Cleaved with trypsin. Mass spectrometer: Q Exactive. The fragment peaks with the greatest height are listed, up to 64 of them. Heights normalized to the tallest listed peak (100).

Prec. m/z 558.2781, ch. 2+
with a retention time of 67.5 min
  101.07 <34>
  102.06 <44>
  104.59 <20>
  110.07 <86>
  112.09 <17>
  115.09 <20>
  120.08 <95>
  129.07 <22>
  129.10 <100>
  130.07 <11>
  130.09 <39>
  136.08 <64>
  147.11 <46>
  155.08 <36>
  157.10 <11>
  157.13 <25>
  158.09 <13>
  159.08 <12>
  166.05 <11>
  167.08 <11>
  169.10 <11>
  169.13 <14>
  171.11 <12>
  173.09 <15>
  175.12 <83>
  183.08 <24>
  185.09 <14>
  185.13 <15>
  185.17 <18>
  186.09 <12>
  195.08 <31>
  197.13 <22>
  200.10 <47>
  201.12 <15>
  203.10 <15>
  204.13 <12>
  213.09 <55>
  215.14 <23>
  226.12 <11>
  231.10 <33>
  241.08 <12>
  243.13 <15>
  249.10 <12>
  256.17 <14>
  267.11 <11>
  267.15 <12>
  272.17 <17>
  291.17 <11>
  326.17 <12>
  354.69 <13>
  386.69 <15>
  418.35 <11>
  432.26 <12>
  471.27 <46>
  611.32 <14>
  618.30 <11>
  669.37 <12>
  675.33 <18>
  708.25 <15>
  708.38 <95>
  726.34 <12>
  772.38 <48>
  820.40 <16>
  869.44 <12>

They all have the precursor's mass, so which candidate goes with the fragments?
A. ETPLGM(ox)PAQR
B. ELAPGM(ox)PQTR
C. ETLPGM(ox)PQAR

The peptide is ETLPGM(ox)PQAR (C).

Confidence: high, 99%
Fragment annotation:
- 101.07: imm. Q
- 102.06: a1+
- 112.09: imm. R-NH3
- 158.09: y1-NH3+
- 175.12: y1+
- 203.10: a2+
- 213.09: b2-H2O+
- 231.10: b2+
- 326.17: b3-H2O+
- 354.69: y7-CH4SO++
- 386.69: y7++
- 471.27: y4+
- 611.32: y6-CH4SO+
- 618.30: y5+
- 675.33: y6+
- 708.38: y7-CH4SO+
- 772.38: y7+